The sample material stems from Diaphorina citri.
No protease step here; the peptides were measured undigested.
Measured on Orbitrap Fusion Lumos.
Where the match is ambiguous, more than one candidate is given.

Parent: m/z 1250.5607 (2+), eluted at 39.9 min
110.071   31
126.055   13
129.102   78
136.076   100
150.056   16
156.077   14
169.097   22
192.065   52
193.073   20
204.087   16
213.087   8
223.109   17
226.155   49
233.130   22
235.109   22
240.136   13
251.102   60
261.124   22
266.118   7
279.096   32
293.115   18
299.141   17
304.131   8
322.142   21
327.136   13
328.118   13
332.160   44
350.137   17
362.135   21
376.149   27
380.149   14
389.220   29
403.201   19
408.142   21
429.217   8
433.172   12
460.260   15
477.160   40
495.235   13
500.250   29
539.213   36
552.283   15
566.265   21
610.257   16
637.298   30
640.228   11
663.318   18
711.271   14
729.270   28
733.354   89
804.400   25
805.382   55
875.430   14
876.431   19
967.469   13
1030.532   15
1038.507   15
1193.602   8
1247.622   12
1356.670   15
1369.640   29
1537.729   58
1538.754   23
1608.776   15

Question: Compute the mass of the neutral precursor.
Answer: The expression (m/z − 1.00728) × 2 evaluates to 2499.107 Da.

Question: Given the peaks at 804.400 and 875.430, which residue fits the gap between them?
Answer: A residue mass of 71.037, that of alanine (A), matches the observed gap of 71.030.

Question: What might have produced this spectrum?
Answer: DYESYAYAPAPYAYAAPKYYY
Probability correct: 99%

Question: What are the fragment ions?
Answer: 733.35 (y5), 804.40 (y6 +A), 875.43 (y7 +A), 1038.51 (y8 +Y), 1369.64 (y11 +PYA), 1537.73 (y13 +PA), 1608.78 (y14 +A), 279.10 (b2 +DY), 408.14 (b3 +E), 729.27 (b6 +SYA), 327.14 (y2-H2O), 477.16 (b4-H2O), 640.23 (b5-H2O), 711.27 (b6-H2O), 251.10 (a2), 380.15 (a3), 240.14 (int. APA), 304.13 (int. SYA-H2O), 322.14 (int. SYA), 332.16 (int. YAP), 389.22 (int. PKY), 500.25 (int. PAPYA), 552.28 (int. PKYY), 566.27 (int. PYAYA), 637.30 (int. PYAYAA), 663.32 (int. PAPYAY), 136.08 (imm Y)

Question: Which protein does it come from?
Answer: Adhesive plaque matrix protein-like (LOC103514031, A0A1S4EHC4), residues 469 to 489.